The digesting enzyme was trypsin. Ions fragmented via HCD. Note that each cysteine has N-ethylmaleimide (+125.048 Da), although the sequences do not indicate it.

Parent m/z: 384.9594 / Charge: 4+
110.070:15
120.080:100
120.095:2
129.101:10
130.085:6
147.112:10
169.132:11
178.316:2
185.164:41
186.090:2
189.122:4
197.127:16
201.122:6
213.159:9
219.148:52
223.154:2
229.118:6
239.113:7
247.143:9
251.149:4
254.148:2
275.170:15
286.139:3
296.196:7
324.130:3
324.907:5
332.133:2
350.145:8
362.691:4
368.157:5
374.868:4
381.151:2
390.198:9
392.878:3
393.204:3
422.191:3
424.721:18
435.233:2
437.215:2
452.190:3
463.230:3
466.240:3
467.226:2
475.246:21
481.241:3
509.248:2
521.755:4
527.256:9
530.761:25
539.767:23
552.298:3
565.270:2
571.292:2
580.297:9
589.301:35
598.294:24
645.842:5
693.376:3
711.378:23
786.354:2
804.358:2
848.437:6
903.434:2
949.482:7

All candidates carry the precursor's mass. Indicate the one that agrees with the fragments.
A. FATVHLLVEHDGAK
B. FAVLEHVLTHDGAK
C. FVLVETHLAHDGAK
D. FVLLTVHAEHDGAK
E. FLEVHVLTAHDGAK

C, namely FVLVETHLAHDGAK. A count of matched b and y ions gives 4 for A, 4 for B, 15 for C, 8 for D and 5 for E.

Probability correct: 99%
Assigned peaks: y1 = 147.112, y3 = 275.170, y4 = 390.198, y5 = 527.256, y6 = 598.294, y7 = 711.378, y8 = 848.437, y8^2 = 424.721, y9 = 949.482, y9^2 = 475.246, y10^2 = 539.767, y11^2 = 589.301, y11^3 = 393.204, y12^2 = 645.842, b2 = 247.143, y1-H2O = 129.101, y1-NH3 = 130.085, y2-NH3 = 201.122, y5-H2O = 509.248, y9-H2O^2 = 466.240, y10-H2O^2 = 530.761, y11-H2O^2 = 580.297, a2 = 219.148, int. VL-CO = 185.164, int. VL = 213.159, int. HL-CO = 223.154, int. VE = 229.118, int. TH = 239.113, int. HL = 251.149, int. AHD = 324.130, int. ETH-H2O = 350.145, int. ETH = 368.157, int. AHDG = 381.151, int. LAHD = 437.215, int. VETH = 467.226, int. ETHL = 481.241, Imm-H = 110.070, Imm-F = 120.080